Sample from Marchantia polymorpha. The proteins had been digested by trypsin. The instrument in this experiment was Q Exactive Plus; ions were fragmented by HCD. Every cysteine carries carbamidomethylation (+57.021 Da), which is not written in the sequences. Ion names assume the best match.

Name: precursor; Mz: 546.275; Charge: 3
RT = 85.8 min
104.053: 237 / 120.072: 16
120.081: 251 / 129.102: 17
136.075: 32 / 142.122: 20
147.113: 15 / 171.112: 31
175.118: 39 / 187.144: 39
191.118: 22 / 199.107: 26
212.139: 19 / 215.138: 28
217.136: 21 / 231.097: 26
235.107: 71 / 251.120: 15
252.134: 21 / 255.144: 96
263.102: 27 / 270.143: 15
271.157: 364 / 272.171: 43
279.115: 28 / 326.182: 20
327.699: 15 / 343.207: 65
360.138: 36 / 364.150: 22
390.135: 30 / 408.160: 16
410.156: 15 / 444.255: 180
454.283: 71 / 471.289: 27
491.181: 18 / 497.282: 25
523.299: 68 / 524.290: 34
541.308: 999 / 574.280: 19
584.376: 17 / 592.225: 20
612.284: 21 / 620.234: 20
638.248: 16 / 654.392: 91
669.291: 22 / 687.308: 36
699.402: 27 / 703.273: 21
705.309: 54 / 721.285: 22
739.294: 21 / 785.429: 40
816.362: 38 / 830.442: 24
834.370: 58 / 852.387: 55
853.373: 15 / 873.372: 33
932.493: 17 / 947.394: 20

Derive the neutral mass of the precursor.
1635.803 Da, i.e. (m/z − 1.00728) × 3.

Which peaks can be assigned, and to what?
- y1+ +R, 175.12
- y2+ +P, 272.17
- y3+ +A, 343.21
- y4+ +T, 444.26
- y5+ +P, 541.31
- y5++, 271.16
- y6+ +L, 654.39
- y6++, 327.70
- y7+ +M, 785.43
- y8+ +F, 932.49
- b2+ +LT, 215.14
- b6+, 705.31
- y2-NH3+, 255.14
- y3-NH3+, 326.18
- y5-H2O+, 523.30
- b7-H2O+, 834.37
- a2+, 187.14
- internal-PT-CO, 171.11
- internal-PT, 199.11
- internal-TE, 231.10
- internal-MF-CO, 251.12
- internal-PTA-H2O, 252.13
- internal-PTA, 270.14
- internal-MF, 279.12
- internal-TEE, 360.14
- internal-EMF, 408.16
- internal-MFM, 410.16
- internal-TEEM, 491.18
- immonium M, 104.05
- immonium F, 120.08

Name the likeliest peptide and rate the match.
LTTEEMFMLPTAPR
Match confidence: 0.99

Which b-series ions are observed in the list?
b2 and b6.